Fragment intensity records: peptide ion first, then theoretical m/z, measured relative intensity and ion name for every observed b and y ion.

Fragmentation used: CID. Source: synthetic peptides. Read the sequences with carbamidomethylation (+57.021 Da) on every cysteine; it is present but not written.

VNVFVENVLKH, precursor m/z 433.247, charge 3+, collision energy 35
156.077 30 y1
214.119 280 b2
284.172 40 y2
305.687 40 y5 2+
313.187 100 b3
370.208 80 y6 2+
397.256 30 y3
419.743 300 y7 2+
460.255 10 b4
493.277 639 y8 2+
542.811 999 y9 2+
599.833 360 y10 2+
610.367 20 y5

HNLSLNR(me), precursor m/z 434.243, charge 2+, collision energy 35
189.135 60 y1
252.109 629 b2
303.178 30 y2
365.193 120 b3
365.714 40 y6 2+
416.262 190 y3
452.225 30 b4
503.294 440 y4
565.309 20 b5
616.378 999 y5
679.352 40 b6
730.421 979 y6

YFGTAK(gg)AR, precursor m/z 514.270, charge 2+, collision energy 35
175.119 110 y1
246.156 70 y2
311.139 290 b2
359.204 80 y6 2+
368.160 60 b3
432.738 130 y7 2+
469.208 80 b4
488.294 190 y3
540.245 30 b5
559.331 230 y4
660.379 100 y5
717.400 999 y6
782.383 50 b6
853.420 70 b7
864.469 40 y7

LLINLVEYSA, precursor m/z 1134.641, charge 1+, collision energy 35
454.302 50 b4
469.193 10 y4
567.386 90 b5
568.261 30 y5
666.455 250 b6
681.345 50 y6
795.497 330 b7
908.472 40 y8
958.561 999 b8
1045.593 629 b9

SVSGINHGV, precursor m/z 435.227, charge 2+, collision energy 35
187.108 300 b2
274.140 50 b3
342.177 180 y7 2+
376.688 10 b8 2+
426.210 629 y4
444.245 20 b5
539.294 30 y5
596.315 100 y6
683.347 999 y7

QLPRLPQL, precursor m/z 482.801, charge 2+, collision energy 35
242.150 300 b2
260.160 40 y2
339.203 20 b3
353.224 170 b6 2+
357.213 440 y3
362.229 200 y6 2+
417.253 220 b7 2+
418.771 20 y7 2+
470.297 80 y4
495.304 50 b4
608.388 100 b5
626.398 20 y5
705.441 30 b6
723.451 999 y6
833.499 60 b7

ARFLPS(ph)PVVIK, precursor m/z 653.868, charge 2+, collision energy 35
228.146 60 b2
260.197 150 y2
278.197 20 y5 2+
359.265 130 y3
361.696 20 y6 2+
375.214 130 b3
376.678 80 b6 2+
410.222 30 y7 2+
425.205 60 b7 2+
458.334 40 y4
466.764 80 y8 2+
474.739 30 b8 2+
488.298 979 b4
524.273 110 b9 2+
540.299 140 y9 2+
555.386 999 y5
580.815 130 b10 2+
585.351 110 b5
618.349 110 y10 2+
722.385 120 y6
752.349 70 b6
819.438 470 y7
849.402 10 b7
932.522 30 y8
948.470 100 b8
1047.539 230 b9
1079.590 50 y9
1160.623 130 b10

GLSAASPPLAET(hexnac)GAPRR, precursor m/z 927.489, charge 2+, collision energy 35
329.182 30 b4
400.219 60 b5
428.273 110 y3
487.251 80 b6
499.310 30 y4
556.331 80 y5
584.304 150 b7
587.315 30 y9 2+
635.841 70 y10 2+
681.357 20 b8
684.367 999 y11 2+
727.884 240 y12 2+
763.402 280 y13 2+
794.441 120 b9
798.921 470 y14 2+
840.434 110 b16 2+
842.437 470 y15 2+
860.458 819 y6
865.478 80 b10
898.979 60 y16 2+
989.501 80 y7
994.520 230 b11
1060.538 130 y8
1173.622 40 y9
1270.675 140 y10
1298.647 40 b12
1355.669 10 b13
1367.728 370 y11
1426.706 10 b14
1454.760 130 y12
1525.797 40 y13
1679.860 260 b16

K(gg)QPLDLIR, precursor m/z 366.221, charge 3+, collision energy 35
175.119 40 y1
186.106 80 b2 2+
201.147 80 y3 2+
234.632 20 b3 2+
258.661 80 y4 2+
288.203 200 y2
291.174 490 b4 2+
348.687 330 b5 2+
371.204 60 b2
401.287 200 y3
405.229 160 b6 2+
461.771 30 b7 2+
468.257 20 b3
516.314 999 y4
581.341 40 b4
629.398 50 y5
696.367 40 b5
726.451 120 y6

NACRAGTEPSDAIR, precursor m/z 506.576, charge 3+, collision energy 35
175.119 20 y1
186.087 80 b2
288.203 20 y2
329.680 839 y6 2+
346.118 20 b3
359.240 50 y3
366.166 40 b7 2+
394.201 20 y7 2+
430.688 430 b8 2+
444.725 20 y8 2+
474.267 70 y4
479.214 50 b9 2+
522.730 20 b10 2+
561.299 110 y5
573.256 20 b5
580.243 20 b11 2+
586.805 70 y11 2+
630.278 30 b6
658.352 999 y6
666.820 989 y12 2+
672.304 10 b13 2+
702.338 100 y13 2+
731.325 40 b7
787.394 40 y7
860.368 270 b8

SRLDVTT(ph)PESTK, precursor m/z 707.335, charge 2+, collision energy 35
244.140 30 b2
248.160 30 y2
335.193 140 y3
336.687 30 b6 2+
357.224 40 b3
464.235 20 y4
472.251 240 b4
529.226 10 y9 2+
561.288 999 y5
571.320 100 b5
585.768 30 y10 2+
634.282 20 b11 2+
663.819 60 y11 2+
672.367 130 b6
742.302 30 y6
843.350 40 y7
853.382 30 b7
942.418 90 y8
1057.445 20 y9
1079.477 110 b9
1166.509 20 b10
1170.529 30 y10
1267.557 20 b11

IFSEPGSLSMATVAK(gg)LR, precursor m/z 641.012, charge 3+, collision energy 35
261.160 120 b2
288.203 40 y2
348.192 10 b3
350.727 10 y5 2+
401.251 20 y6 2+
436.769 10 y7 2+
477.234 50 b4
530.341 80 y3
545.805 10 y9 2+
601.378 160 y4
602.348 90 y10 2+
700.446 40 y5
718.341 10 b7
722.901 290 y13 2+
787.422 30 y14 2+
801.494 50 y6
830.938 639 y15 2+
831.425 999 b8
872.531 20 y7
873.958 10 b16 2+
904.472 140 y16 2+
1090.604 10 y9
1203.688 10 y10

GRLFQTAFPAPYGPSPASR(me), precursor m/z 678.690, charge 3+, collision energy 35
276.167 10 y2
314.674 40 y6 2+
343.185 20 y7 2+
387.716 10 b7 2+
424.717 10 y8 2+
444.257 50 y4
461.251 90 b8 2+
473.243 999 y9 2+
474.282 480 b4
509.777 70 b9 2+
531.289 50 y5
545.296 230 b10 2+
557.288 619 y11 2+
593.822 90 b11 2+
602.341 40 b5
628.341 400 y6
630.822 180 y12 2+
666.341 120 y13 2+
685.363 180 y7
703.389 20 b6
703.864 460 b13 2+
716.865 30 y14 2+
774.426 120 b7
780.894 10 y15 2+
795.907 20 b15 2+
848.426 70 y8
879.952 10 b17 2+
910.970 50 y17 2+
921.494 420 b8
923.468 40 b18 2+
945.479 420 y9
1016.516 40 y10
1089.584 430 b10
1113.569 120 y11
1406.722 30 b13